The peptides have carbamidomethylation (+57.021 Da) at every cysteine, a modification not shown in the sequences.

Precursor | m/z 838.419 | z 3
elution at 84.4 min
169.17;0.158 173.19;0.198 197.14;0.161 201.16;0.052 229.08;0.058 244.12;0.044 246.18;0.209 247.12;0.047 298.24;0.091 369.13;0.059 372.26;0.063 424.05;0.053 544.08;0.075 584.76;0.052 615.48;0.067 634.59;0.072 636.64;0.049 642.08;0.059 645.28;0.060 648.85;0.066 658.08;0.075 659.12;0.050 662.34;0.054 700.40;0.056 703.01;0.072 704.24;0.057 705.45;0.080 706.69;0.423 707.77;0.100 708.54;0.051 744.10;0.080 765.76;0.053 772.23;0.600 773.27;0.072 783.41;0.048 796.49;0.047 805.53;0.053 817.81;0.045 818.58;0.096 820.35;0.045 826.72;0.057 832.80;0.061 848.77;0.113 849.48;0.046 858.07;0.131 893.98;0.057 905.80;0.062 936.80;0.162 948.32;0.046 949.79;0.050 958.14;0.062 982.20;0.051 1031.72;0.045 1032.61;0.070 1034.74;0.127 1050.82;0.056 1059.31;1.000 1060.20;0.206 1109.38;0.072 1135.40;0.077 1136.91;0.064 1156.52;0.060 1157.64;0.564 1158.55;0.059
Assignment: SLPVPETFRSELAHMLAESGDAR (confidence 98%)
Elemental formula: C108H173N31O36S
Share of listed intensity explained: 41%
Backbone bonds with an ion: 8 of 22
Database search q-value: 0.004
Organism: Methylorubrum extorquens
Precursor neutral mass: 2512.235 Da
Order not fixed by the main ion series: S1-L2, P5-R9, S10-L12, A13-M15, A17-D21, A22-R23
Ion assignments:
1059.31	y19^2
1157.64	y11
706.69	y19^3
246.18	y2
173.19	a2
848.77	b15^2
818.58	y8
298.24	b3
705.45	y7
744.10	y14^2
1158.55	y11+i
201.16	b2

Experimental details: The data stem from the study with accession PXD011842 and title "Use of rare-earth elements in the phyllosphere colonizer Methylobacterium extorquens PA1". The sample material stems from Methylorubrum extorquens PA1. Experimental condition: strain: PA1; material: bacterial cells. Enzyme used for proteolysis: trypsin. MS2 spectra: HCD, acquired on Orbitrap Fusion. Fragment masses are of low resolution, good to about 0.5 m/z.